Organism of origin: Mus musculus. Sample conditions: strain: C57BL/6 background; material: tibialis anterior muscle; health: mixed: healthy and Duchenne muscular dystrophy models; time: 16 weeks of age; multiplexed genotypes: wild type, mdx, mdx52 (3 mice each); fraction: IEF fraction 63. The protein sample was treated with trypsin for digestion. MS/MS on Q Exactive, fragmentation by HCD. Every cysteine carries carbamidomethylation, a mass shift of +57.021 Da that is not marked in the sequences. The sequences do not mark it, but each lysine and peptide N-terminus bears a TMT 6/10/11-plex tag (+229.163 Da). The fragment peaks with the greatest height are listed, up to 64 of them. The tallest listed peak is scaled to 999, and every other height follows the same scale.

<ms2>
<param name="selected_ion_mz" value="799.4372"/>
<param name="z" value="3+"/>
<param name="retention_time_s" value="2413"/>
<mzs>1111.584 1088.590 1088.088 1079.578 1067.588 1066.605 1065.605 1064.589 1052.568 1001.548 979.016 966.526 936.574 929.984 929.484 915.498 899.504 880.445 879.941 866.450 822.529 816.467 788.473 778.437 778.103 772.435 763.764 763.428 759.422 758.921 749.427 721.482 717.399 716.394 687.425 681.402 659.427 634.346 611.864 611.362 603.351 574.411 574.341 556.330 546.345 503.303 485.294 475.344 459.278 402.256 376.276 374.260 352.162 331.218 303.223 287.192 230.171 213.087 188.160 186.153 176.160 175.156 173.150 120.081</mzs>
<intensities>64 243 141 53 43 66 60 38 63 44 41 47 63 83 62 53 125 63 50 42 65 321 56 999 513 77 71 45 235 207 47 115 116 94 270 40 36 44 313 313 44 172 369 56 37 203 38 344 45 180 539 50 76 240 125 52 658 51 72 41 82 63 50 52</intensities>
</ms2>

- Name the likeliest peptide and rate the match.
  * TATALEM[+15.9949]PDRENTFVVK 99%

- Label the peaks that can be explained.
  120.081: F immonium, 213.087: internal PD, 230.171: tag ion, 303.223: a1, 331.218: b1, 374.260: a2, 376.276: y1, 402.256: b2, 475.344: y2, 485.294: b3-H2O, 503.303: b3, 546.345: a4, 556.330: b4-H2O, 574.341: b4, 574.411: y3, 611.362: y8++, 611.864: y8++ isotope, 659.427: a5, 687.425: b5, 717.399: y10++, 721.482: y4, 778.103: precursor-CH4SO+++, 778.437: precursor-CH4SO+++ isotope, 788.473: a6, 816.467: b6, 822.529: y5, 899.504: b7-CH4SO, 936.574: y6, 1065.605: y7, 1066.605: y7 isotope, 1111.584: b9-CH4SO

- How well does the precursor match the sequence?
  The theoretical m/z is 799.4347, which gives an error of +3.1 ppm.

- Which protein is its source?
  SH2B adapter protein 1 (Sh2b1, Q91ZM2), residues 331 to 347.

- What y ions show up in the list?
  y1, y2, y3, y4, y5, y6, y7, y8 and y10.